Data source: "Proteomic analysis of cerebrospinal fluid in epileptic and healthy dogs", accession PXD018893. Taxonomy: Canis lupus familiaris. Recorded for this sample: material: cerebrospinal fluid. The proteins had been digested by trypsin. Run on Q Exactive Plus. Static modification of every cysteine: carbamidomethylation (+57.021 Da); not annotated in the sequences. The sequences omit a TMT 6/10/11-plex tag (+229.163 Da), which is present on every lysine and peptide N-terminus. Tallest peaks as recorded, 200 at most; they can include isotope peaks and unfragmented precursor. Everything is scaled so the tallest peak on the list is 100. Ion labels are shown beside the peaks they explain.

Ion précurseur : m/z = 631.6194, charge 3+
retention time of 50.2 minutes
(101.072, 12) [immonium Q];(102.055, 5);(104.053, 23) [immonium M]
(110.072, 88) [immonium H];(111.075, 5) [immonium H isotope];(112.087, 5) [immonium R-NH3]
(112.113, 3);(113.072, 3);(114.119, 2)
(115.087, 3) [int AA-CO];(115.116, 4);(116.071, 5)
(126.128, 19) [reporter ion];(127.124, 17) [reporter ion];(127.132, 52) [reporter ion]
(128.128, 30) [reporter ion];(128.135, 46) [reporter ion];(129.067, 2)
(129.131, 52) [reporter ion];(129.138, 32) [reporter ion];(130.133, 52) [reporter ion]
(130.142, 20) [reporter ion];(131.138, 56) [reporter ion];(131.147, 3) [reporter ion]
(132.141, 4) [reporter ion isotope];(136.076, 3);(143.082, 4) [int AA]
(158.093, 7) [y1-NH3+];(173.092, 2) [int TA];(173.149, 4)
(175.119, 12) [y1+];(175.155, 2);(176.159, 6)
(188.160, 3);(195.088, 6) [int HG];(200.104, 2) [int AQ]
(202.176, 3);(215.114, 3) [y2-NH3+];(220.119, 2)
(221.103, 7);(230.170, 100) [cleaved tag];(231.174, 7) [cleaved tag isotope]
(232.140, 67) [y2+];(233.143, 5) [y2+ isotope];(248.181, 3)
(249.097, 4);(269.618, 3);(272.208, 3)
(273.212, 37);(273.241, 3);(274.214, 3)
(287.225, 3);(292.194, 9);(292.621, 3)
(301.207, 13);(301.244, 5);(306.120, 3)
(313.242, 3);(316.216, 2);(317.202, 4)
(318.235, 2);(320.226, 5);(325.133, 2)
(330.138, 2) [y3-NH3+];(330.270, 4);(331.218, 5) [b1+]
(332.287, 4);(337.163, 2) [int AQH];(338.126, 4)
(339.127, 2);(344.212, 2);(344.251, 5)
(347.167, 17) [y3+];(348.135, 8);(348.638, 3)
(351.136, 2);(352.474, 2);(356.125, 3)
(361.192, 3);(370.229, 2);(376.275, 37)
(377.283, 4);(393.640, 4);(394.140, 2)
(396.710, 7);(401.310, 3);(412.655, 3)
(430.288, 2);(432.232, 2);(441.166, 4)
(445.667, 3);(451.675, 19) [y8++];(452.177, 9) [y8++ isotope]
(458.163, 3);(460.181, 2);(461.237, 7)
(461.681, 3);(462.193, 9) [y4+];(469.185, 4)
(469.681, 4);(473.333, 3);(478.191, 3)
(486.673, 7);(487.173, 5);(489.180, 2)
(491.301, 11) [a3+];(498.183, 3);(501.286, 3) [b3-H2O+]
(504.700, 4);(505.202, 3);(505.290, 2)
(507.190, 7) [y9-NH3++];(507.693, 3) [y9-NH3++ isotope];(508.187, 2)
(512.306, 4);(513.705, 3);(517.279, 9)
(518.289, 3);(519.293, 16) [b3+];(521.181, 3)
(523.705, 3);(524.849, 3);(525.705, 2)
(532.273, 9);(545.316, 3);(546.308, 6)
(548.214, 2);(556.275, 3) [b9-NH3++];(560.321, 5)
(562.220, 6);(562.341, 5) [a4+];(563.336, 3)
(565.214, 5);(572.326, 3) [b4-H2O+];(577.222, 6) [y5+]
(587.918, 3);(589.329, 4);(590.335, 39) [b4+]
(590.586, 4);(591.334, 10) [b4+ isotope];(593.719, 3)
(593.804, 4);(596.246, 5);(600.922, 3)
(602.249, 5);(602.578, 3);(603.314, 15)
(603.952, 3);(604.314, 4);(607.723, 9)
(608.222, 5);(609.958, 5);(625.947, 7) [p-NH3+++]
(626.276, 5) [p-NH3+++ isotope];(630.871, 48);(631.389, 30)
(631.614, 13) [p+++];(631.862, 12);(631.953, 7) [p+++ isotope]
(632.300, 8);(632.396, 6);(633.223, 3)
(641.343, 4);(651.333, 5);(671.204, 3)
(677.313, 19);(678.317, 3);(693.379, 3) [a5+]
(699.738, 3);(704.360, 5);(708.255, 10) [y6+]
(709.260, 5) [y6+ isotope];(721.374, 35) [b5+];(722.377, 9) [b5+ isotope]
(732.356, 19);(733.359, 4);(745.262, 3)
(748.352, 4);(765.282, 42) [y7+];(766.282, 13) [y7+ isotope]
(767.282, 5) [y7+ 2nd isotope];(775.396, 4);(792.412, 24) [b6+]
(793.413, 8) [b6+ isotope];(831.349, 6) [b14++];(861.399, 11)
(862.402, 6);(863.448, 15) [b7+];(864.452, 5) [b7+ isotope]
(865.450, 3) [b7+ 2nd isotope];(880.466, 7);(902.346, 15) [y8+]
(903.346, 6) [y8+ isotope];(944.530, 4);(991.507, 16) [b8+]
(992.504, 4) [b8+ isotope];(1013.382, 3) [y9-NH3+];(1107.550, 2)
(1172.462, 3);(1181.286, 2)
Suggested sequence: TSTAMAAQHGMDDDGR
ID confidence: firm
Mods: only the fixed ones; Elemental formula: C71[13C]4H122N23[15N]O29S2; Calculated mass: 1891.8356 Da; Share of listed intensity explained: 62%; Measured neutral mass: 1891.836 Da; Order taken from the database: S2-T3